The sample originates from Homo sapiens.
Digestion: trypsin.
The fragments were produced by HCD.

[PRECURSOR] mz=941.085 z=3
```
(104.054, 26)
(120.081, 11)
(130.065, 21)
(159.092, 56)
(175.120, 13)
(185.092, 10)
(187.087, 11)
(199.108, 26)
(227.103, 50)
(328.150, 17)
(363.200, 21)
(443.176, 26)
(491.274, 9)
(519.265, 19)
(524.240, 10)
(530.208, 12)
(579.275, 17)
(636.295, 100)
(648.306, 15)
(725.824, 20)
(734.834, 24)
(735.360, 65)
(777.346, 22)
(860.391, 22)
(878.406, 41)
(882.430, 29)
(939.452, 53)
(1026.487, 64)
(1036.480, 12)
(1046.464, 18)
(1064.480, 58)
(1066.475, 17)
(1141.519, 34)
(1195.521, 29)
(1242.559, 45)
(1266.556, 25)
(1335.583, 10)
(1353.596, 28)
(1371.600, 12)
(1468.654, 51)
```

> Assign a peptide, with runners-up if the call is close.
GGGPHLEETWMASPETDSGFVGSETSR [99%]

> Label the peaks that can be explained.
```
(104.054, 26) M immonium
(120.081, 11) F immonium
(130.065, 21) ?
(159.092, 56) W immonium
(175.120, 13) y1
(185.092, 10) internal-SP
(187.087, 11) ?
(199.108, 26) internal-PE-CO
(227.103, 50) internal-PE
(328.150, 17) internal-PET
(363.200, 21) y3
(443.176, 26) internal-PETD
(491.274, 9) a6
(519.265, 19) b6
(524.240, 10) ?
(530.208, 12) internal-PETDS
(579.275, 17) y5
(636.295, 100) y6
(648.306, 15) b7
(725.824, 20) b14++
(734.834, 24) y14++
(735.360, 65) y7
(777.346, 22) b8
(860.391, 22) b9-H2O
(878.406, 41) b9
(882.430, 29) y8
(939.452, 53) y9
(1026.487, 64) y10
(1036.480, 12) a10
(1046.464, 18) b10-H2O
(1064.480, 58) b10
(1066.475, 17) ?
(1141.519, 34) y11
(1195.521, 29) b11
(1242.559, 45) y12
(1266.556, 25) b12
(1335.583, 10) b13-H2O
(1353.596, 28) b13
(1371.600, 12) y13
(1468.654, 51) y14
```

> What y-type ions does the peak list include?
y1, y3, y5, y6, y7, y8, y9, y10, y11, y12, y13 and y14.

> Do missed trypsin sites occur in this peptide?
No site was missed.

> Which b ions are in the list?
b6, b7, b8, b9, b10, b11, b12, b13 and b14.